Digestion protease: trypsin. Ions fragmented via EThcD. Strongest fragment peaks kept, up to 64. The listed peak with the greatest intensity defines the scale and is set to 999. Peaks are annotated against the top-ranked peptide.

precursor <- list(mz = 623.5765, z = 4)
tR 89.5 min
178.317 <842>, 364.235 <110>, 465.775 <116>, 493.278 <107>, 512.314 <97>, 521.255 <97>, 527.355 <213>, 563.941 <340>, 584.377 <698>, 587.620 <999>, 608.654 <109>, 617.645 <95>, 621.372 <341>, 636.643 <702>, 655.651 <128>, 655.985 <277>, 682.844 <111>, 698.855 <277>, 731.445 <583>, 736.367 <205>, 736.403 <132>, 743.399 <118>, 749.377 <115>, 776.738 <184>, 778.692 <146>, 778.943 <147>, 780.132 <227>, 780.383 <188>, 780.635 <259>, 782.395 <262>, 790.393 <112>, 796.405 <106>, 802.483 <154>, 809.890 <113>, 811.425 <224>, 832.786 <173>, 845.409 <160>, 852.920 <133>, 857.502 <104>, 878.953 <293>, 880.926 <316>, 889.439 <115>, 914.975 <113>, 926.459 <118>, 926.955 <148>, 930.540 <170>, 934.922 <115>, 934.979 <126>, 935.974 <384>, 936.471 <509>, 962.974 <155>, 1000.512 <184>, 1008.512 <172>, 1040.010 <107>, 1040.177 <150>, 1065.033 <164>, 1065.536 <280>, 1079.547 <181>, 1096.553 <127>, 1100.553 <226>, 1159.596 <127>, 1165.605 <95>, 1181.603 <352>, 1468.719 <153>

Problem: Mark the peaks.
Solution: 587.62 -> b18(3+) | 636.64 -> b19(3+) | 584.38 -> y6 | 731.45 -> y7 | 936.47 -> z20(2+) | 1181.60 -> c24(2+) | 621.37 -> c5 | 563.94 -> b17(3+) | 880.93 -> b18(2+) | 878.95 -> z19(2+) | 1065.54 -> z22(2+) M+1 | 655.99 -> b20(3+) M+1 | 782.40 -> b24(3+) | 1100.55 -> z23(2+) | 527.36 -> y5 | 776.74 -> z24(3+) | 1000.51 -> z21(2+) | 1079.55 -> c10 | 1008.51 -> c9 | 930.54 -> y10 | 1065.03 -> z22(2+) | 845.41 -> b17(2+) | 962.97 -> c19(2+) | 802.48 -> y8 | 736.40 -> c6 | 655.65 -> b20(3+) | 1096.55 -> c22(2+) | 465.78 -> y10(2+) | 889.44 -> c18(2+) | 749.38 -> b23(3+) | 809.89 -> b16(2+) | 682.84 -> c13(2+) | 364.24 -> c3 | 1040.01 -> c21(2+) | 493.28 -> c4 | 857.50 -> z9 | 521.26 -> b15(3+)

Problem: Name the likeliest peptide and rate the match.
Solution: FKAEKDNASADIGDVGAAFGPIAVK
Chance of being right: 99%

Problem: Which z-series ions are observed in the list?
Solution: z9, z19, z20, z21, z22, z23 and z24.

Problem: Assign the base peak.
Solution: For m/z 587.620, the assignment is b18(3+): the first 18 residues (FKAEKDNASADIGDVGAA), charge 3+.